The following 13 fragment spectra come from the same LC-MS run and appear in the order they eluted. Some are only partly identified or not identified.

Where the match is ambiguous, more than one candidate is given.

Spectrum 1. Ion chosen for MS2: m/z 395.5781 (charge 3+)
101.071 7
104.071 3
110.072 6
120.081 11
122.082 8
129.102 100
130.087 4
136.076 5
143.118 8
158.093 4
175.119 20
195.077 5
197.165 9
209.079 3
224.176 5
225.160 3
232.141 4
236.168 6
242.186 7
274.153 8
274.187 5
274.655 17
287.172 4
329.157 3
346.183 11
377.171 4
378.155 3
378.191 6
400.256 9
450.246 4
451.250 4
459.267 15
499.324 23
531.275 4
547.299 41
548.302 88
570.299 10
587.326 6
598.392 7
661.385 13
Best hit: SGK[Methyl]IVVQLNGR
Confidence in the match: 0.85
Also possible: other, 0.15
PTMs: methylation on K3
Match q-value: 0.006
Residues whose order the peaks leave open: S1-K3
Matched peaks: imm Q = 101.07 | y1-NH3 = 158.09 | y1 = 175.12 | y2 = 232.14 | b3 = 287.17 | y3-NH3 = 329.16 | y3 = 346.18 | b4 = 400.26 | y4 = 459.27 | b5 = 499.32 | y5-NH3 = 570.30 | y5 = 587.33 | b6 = 598.39

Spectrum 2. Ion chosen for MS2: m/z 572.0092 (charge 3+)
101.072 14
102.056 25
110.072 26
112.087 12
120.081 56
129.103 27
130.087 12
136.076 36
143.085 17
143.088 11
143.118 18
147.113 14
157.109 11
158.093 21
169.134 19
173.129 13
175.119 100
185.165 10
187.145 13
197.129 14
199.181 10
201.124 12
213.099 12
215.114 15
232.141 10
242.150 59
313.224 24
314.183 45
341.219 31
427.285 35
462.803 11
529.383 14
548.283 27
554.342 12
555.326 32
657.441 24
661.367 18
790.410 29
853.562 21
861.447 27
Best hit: RYIDLEAPVQIVK[Methyl]R
Confidence in the match: 0.85
Also possible: other, 0.15
PTMs: methylation on K13
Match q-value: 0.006
From protein: Small ribosomal subunit protein uS10 (RPS20, P38701)
Residues whose order the peaks leave open: R1-D4, P8-V9, I11-K13
Matched peaks: imm Q = 101.07 | imm E = 102.06 | imm R-NH3 = 112.09 | imm Y = 136.08 | y1-H2O = 157.11 | y1-NH3 = 158.09 | y1 = 175.12 | internal VQI = 341.22 | y7++ = 427.29 | y8++ = 462.80 | y4 = 529.38 | b4 = 548.28 | y5 = 657.44 | b5 = 661.37 | b6 = 790.41 | y7 = 853.56 | b7 = 861.45

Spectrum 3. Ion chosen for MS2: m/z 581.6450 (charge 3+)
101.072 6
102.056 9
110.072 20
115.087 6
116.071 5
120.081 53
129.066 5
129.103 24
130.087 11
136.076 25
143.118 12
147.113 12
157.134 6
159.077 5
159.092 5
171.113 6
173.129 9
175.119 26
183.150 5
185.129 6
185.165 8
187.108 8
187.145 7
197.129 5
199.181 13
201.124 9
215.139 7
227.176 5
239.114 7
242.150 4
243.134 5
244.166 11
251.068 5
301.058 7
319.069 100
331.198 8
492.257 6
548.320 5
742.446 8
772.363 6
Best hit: THASIFDASAGIQLSPK
Confidence in the match: 0.90
PTMs: none
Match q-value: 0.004
From protein: Glyceraldehyde-3-phosphate dehydrogenase 1 (TDH1, P00360)
Residues whose order the peaks leave open: T1-H2, A3-D7, A8-A10, G11-L14
Matched peaks: imm Q = 101.07 | imm H = 110.07 | imm F = 120.08 | y1-H2O = 129.10 | y1-NH3 = 130.09 | y1 = 147.11 | b2 = 239.11 | internal AGI = 242.15 | y2 = 244.17 | y3 = 331.20 | b5-H2O = 492.26 | y7 = 742.45 | b7 = 772.36

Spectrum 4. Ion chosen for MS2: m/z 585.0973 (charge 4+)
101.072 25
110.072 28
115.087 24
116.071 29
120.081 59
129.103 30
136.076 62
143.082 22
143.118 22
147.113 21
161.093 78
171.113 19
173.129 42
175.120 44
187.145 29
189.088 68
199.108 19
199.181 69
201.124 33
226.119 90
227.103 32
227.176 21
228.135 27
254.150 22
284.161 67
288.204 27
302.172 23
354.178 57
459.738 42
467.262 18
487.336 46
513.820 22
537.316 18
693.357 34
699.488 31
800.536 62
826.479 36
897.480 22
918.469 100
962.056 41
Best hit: TSIIGTIGPK[Methyl]TNNPETLVALRK
Confidence in the match: 0.35
Also possible: other, 0.65
Matched peaks: y1-H2O = 129.10 | y1 = 147.11 | a2 = 161.09 | b2 = 189.09 | b3-H2O = 284.16 | b3 = 302.17 | y4 = 487.34 | y9++ = 513.82 | y6 = 699.49 | y7 = 800.54 | y15++ = 826.48 | y18++ = 962.06

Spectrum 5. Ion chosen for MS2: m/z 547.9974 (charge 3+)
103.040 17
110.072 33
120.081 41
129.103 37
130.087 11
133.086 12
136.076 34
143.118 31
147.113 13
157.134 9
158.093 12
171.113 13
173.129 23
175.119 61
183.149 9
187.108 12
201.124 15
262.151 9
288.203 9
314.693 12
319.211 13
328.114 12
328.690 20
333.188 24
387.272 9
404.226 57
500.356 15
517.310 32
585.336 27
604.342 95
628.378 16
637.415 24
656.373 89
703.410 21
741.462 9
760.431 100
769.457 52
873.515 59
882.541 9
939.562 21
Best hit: SK[Methyl]LGANAILGVSLAASR
Confidence in the match: 0.80
Also possible: other, 0.20
Matched peaks: internal LG-CO = 143.12 | y1-NH3 = 158.09 | internal LG = 171.11 | internal SL-CO = 173.13 | y1 = 175.12 | internal VS = 187.11 | internal SL = 201.12 | y2 = 262.15 | b7++ = 328.69 | y3 = 333.19 | y4 = 404.23 | y5 = 517.31 | b6 = 585.34 | y6 = 604.34 | a7 = 628.38 | b7 = 656.37 | y7 = 703.41 | a8 = 741.46 | y8 = 760.43 | b8 = 769.46 | y9 = 873.52 | b9 = 882.54 | b10 = 939.56

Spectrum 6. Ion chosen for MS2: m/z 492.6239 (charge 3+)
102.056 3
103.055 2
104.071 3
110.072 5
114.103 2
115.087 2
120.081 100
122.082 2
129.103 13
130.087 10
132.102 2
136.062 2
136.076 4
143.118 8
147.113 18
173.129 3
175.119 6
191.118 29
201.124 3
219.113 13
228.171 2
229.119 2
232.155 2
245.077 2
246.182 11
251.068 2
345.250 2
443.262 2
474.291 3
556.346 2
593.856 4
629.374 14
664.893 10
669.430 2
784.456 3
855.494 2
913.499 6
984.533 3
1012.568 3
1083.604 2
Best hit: FAAGTK[Methyl]ALLDEVVK
Confidence in the match: 0.75
Also possible: FAAGTKALLD[Methyl]EVVK, 0.05; other, 0.20
Too few site-determining ions to place the modification firmly.
Matched peaks for the first candidate: imm E = 102.06 | imm F = 120.08 | y1-H2O = 129.10 | y1-NH3 = 130.09 | y1 = 147.11 | y3++ = 173.13 | a2 = 191.12 | internal LD-CO = 201.12 | b2 = 219.11 | y2-H2O = 228.17 | internal LD = 229.12 | internal DE = 245.08 | y2 = 246.18 | y3 = 345.25 | y4 = 474.29 | y10-H2O++ = 556.35 | y11++ = 593.86 | y12++ = 629.37 | y13++ = 664.89

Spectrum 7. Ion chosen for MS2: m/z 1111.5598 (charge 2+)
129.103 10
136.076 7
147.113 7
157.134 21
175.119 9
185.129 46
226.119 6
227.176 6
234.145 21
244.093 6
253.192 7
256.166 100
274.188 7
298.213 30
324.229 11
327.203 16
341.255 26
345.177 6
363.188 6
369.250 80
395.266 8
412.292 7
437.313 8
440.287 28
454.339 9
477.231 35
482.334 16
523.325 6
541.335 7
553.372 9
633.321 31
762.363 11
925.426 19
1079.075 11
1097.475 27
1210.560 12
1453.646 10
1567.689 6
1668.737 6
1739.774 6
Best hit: AIALLATNGGEIGDYEGVNQ[Deamidated]SK isolated at M+1
Confidence in the match: 0.90
PTMs: deamidation on Q20
From protein: Alcohol dehydrogenase 4 (ADH4, P10127)
Residues whose order the peaks leave open: A1-I2, G9-E11, G13-D14, G17-V18
Matched peaks: y1-H2O = 129.10 | imm Y = 136.08 | y1 = 147.11 | a2 = 157.13 | b2 = 185.13 | internal LL = 227.18 | y2 = 234.15 | internal NQ[Deamidated] = 244.09 | b3 = 256.17 | internal IAL = 298.21 | a4 = 341.26 | y3-H2O = 345.18 | y3 = 363.19 | b4 = 369.25 | a5 = 454.34 | y4 = 477.23 | b5 = 482.33 | b6 = 553.37 | y6 = 633.32 | y7 = 762.36 | y8 = 925.43 | y10 = 1097.48 | y11 = 1210.56 | y14 = 1453.65 | y15 = 1567.69 | y16 = 1668.74 | y17 = 1739.77

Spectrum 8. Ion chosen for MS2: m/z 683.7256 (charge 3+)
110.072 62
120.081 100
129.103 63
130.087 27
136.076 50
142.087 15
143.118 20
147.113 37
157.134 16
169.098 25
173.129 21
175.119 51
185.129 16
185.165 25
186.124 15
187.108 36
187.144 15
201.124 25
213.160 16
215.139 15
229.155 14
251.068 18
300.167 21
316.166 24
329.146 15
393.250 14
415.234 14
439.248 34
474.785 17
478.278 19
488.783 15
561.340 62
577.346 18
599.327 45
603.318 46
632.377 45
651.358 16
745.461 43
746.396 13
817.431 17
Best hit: GVLHAVK[Carboxymethyl]NVNDVIAPAFVK
Confidence in the match: 0.75
Also possible: other, 0.25
Matched peaks: imm H = 110.07 | imm F = 120.08 | a2 = 129.10 | y1-NH3 = 130.09 | y1 = 147.11 | internal IA-CO = 157.13 | internal AP = 169.10 | internal IA = 185.13 | internal VL-CO = 185.17 | internal VL = 213.16 | y2-NH3 = 229.16 | internal PAF = 316.17 | internal VND = 329.15 | y3 = 393.25 | internal PAFV = 415.23 | b8++ = 439.25 | b5 = 478.28 | b9++ = 488.78 | y5 = 561.34 | b6 = 577.35 | b11++ = 603.32 | y6 = 632.38 | y7 = 745.46

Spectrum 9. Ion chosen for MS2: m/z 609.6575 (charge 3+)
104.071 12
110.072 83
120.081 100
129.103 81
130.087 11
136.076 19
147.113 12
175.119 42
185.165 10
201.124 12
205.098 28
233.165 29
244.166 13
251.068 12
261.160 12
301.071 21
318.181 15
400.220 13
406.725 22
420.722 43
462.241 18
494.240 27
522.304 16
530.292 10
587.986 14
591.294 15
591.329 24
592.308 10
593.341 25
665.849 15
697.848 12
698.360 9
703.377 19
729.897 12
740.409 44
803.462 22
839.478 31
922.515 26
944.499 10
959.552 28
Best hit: FGVKN[Deamidated]GVHM[Oxidation]VFASFIR isolated at M+1
Confidence in the match: 0.80
Also possible: other, 0.20
Matched peaks: imm H = 110.07 | imm F = 120.08 | y1 = 175.12 | b2 = 205.10 | internal FI-CO = 233.17 | internal FI = 261.16 | internal VFA = 318.18 | internal GVKN[Deamidated] = 400.22 | b8++ = 420.72 | b9++ = 494.24 | y4 = 522.30 | parent-CH4SO+++ = 587.99 | y5 = 593.34 | y12-CH4SO++ = 665.85 | y12++ = 697.85 | b7 = 703.38 | y6 = 740.41 | y7 = 839.48 | y8-CH4SO = 922.52

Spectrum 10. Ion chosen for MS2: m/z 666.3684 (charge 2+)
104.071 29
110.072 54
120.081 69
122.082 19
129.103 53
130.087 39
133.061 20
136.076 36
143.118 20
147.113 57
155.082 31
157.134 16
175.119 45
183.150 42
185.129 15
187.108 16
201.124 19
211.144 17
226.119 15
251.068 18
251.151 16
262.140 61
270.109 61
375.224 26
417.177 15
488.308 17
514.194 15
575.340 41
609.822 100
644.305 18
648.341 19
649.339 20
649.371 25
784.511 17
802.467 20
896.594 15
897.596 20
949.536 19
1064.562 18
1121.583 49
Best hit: LPGDFNLSLLDK
Confidence in the match: 0.99
PTMs: none
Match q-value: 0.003
Residues whose order the peaks leave open: none
Matched peaks: imm F = 120.08 | y1-H2O = 129.10 | y1-NH3 = 130.09 | y1 = 147.11 | internal PG = 155.08 | a2 = 183.15 | internal LS = 201.12 | b2 = 211.14 | y2 = 262.14 | internal PGD = 270.11 | y3 = 375.22 | internal PGDF = 417.18 | y4 = 488.31 | y5 = 575.34 | y11++ = 609.82 | b6 = 644.31 | y7 = 802.47 | y8 = 949.54 | y9 = 1064.56 | y10 = 1121.58

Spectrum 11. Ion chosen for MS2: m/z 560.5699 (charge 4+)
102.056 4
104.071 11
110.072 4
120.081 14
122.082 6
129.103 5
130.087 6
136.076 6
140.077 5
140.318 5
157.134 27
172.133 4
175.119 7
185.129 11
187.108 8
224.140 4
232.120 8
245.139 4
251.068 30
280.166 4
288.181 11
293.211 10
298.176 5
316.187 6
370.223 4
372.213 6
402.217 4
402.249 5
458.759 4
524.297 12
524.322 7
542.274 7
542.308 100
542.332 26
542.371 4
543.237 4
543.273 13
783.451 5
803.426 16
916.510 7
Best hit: ALENPTRPFLAILGGAK[Carboxymethyl]VADK
Confidence in the match: 0.35
Also possible: other, 0.65
Matched peaks: imm E = 102.06 | imm F = 120.08 | y1-H2O = 129.10 | y1-NH3 = 130.09 | a2 = 157.13 | b2 = 185.13 | y8++ = 402.22 | y9++ = 458.76 | y11-NH3++ = 542.31 | internal PFLAI = 542.33 | y8 = 803.43 | y9 = 916.51

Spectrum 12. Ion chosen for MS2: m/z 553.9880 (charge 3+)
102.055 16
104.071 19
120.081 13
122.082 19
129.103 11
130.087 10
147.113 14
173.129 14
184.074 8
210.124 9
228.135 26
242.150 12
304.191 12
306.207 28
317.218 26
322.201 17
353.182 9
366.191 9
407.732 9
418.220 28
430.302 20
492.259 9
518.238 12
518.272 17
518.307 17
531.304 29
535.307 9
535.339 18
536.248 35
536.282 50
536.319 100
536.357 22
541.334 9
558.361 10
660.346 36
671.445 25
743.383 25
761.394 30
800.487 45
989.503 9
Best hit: no peptide assigned

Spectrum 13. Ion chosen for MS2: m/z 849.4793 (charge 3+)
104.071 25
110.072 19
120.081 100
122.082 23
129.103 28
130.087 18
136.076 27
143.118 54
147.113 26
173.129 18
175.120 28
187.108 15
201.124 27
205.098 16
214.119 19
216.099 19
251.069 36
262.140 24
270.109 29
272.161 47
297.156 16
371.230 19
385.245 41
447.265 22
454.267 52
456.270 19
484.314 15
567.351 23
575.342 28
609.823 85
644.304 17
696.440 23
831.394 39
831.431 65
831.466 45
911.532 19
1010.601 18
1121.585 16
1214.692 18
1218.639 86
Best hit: LKQVNVNTIFGLPGDFNLSLLDK isolated at M+1
Confidence in the match: 0.90
PTMs: none
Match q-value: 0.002
From protein: Pyruvate decarboxylase isozyme 3 (PDC6, P26263)
Residues whose order the peaks leave open: L1-I9, F10-G11, G14-L18, S19-L21
Matched peaks: imm F = 120.08 | y1-H2O = 129.10 | y1-NH3 = 130.09 | y1 = 147.11 | y2 = 262.14 | internal PGD = 270.11 | y5 = 575.34 | y11++ = 609.82 | internal PGDFNL = 644.30 | b9 = 1010.60 | y10 = 1121.59 | b11 = 1214.69 | y11 = 1218.64

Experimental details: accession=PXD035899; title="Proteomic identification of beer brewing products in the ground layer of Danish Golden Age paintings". Canvas samples extracted in GuHCl/TCEP/CAA/Tris at 80°C, LysC then trypsin digestion, C18 stage-tip cleanup; nanoLC C18 77 min gradient, DDA on Q Exactive HF (pilot top12, main top10) or Q Exactive HF-X. Sample details: material: painting ground layer (canvas). Proteins were cut into peptides with trypsin. Spectra were recorded on Q Exactive HF using HCD fragmentation.